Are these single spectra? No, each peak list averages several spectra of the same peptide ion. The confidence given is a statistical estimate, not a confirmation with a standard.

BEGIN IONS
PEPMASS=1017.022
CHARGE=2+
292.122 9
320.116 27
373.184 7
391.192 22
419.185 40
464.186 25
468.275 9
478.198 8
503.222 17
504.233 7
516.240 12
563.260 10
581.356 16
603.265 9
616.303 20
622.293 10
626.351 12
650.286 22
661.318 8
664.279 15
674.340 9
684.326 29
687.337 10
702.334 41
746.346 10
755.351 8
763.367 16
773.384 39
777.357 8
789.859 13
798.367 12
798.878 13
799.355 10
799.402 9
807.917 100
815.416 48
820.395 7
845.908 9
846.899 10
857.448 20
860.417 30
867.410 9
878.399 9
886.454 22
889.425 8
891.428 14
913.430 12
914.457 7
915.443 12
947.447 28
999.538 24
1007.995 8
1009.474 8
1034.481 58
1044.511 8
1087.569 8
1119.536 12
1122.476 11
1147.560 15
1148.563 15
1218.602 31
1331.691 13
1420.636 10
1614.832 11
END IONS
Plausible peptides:
1. N[Deamidated]GFVPSVIALSSSPLVC[Carbamidomethyl]ER	firm
Chemical formula: C89H145N23O29S; Bonds covered: 13 of 18; Stretches of unproven order: N1-F3, P14-L15, C17-R19
Peak annotations: 464.186 = y3 | 563.260 = y4 | 773.384 = y6 | 860.417 = y7 | 947.447 = y8 | 1034.481 = y9 | 1147.560 = y10 | 1218.602 = y11 | 1331.691 = y12 | 1614.832 = y15 | 807.917 = y15^2 | 857.448 = y16^2 | 320.116 = b3 | 419.185 = b4 | 516.240 = b5 | 603.265 = b6 | 702.334 = b7 | 815.416 = b8 | 886.454 = b9 | 999.538 = b10 | 799.402 = y15-NH3^2 | 684.326 = b7-H2O | 292.122 = a3 | 391.192 = a4 | 674.340 = a7 | 1007.995 = precursor-H2O^2 | 373.184 = internal LVC[Carbamidomethyl] | 468.275 = internal PSVIA | 581.356 = internal PSVIAL | 1148.563 = y10 M+1

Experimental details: The sample was taken from Zea mays. Fragmentation by CID.